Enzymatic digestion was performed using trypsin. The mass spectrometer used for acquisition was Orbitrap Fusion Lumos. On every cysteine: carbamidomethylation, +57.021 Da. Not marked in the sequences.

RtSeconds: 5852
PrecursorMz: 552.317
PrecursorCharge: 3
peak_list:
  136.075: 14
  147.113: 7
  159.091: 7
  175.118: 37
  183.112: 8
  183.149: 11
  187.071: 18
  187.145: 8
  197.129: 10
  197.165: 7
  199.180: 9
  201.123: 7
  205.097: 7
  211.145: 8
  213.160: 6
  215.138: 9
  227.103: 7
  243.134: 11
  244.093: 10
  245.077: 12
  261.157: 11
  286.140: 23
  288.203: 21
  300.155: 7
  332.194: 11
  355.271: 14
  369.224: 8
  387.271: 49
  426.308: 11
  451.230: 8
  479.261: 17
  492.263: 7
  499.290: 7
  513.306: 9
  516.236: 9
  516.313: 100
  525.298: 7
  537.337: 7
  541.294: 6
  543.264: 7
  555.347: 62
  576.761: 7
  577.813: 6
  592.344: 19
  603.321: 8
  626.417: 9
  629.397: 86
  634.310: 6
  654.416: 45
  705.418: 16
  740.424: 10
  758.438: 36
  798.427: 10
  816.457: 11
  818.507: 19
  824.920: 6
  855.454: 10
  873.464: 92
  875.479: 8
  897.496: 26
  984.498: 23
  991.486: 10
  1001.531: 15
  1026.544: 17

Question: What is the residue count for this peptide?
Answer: Number of residues: 14.

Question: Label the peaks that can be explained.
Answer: 516.313 [y4], 873.464 [y7], 629.397 [y5], 555.347 [b5], 387.271 [y3], 654.416 [b6], 175.118 [y1], 758.438 [y6], 897.496 [b8], 984.498 [y8-NH3], 288.203 [y2], 1026.544 [b9], 1001.531 [y8], 355.271 [b3], 245.077 [int(DE)], 243.134 [int(EL)], 426.308 [b4], 244.093 [int(QD)], 740.424 [y6-H2O], 855.454 [y7-H2O], 215.138 [int(EL-CO)], 300.155 [int(AEV)], 499.290 [y4-NH3], 537.337 [b5-H2O], 492.263 [y8-H2O 2+], 213.160 [int(VL)]

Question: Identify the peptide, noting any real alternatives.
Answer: KLLAEVQDELEVLR
Posterior probability: 99%

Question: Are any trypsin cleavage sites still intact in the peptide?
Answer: 1, namely after K1.

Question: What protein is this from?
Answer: Uncharacterized protein (g.37655, A0A1B6G1E9, Cuerna arida), residues 34 to 47; number of other genes with the same peptide: 2.

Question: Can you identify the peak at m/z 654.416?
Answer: The annotation at m/z 654.416 is b6, which stands for the first 6 residues (KLLAEV), charge 1+.

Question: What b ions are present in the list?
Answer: b3, b4, b5, b6, b8 and b9.